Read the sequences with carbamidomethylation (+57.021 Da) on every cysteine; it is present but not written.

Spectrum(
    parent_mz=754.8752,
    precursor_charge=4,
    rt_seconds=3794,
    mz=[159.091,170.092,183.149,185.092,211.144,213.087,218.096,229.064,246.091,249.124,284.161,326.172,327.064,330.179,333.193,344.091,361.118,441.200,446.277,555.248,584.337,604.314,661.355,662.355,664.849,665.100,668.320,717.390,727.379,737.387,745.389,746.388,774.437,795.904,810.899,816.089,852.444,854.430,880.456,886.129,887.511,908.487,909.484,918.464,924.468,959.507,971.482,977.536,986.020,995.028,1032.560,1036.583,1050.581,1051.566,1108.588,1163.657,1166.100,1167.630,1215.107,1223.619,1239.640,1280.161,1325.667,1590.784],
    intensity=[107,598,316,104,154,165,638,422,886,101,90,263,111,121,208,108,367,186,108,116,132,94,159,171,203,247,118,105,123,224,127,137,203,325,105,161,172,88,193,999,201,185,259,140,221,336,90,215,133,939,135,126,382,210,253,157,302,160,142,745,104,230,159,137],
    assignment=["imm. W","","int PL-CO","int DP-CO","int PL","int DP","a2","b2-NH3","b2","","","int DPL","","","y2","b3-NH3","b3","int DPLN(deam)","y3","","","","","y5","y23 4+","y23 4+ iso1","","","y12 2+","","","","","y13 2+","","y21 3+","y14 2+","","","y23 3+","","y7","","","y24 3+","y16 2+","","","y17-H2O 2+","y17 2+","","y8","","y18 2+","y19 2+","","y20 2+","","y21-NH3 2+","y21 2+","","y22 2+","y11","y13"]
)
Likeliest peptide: NMDPLN(deam)DNIATLLHQSSDKFVSELWK
How sure: 0.90
Formula: C133H206N34O44S
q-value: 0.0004
Protein match: Myosin-9 (MYH9, P35579)
Protein positions: 588-613
Taxon: Homo sapiens

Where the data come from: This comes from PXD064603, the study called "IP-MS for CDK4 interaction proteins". Biological source: Homo sapiens. Experimental condition: strain: HEK-293T; material: cells; genotype: Flag empty vector; treatment: anti-Flag immunoprecipitation; time: 48 h after transfection; extract: Flag M2-agarose pull-down, SDS-PAGE. The protease used was trypsin. Instrument: Orbitrap Fusion Lumos, HCD.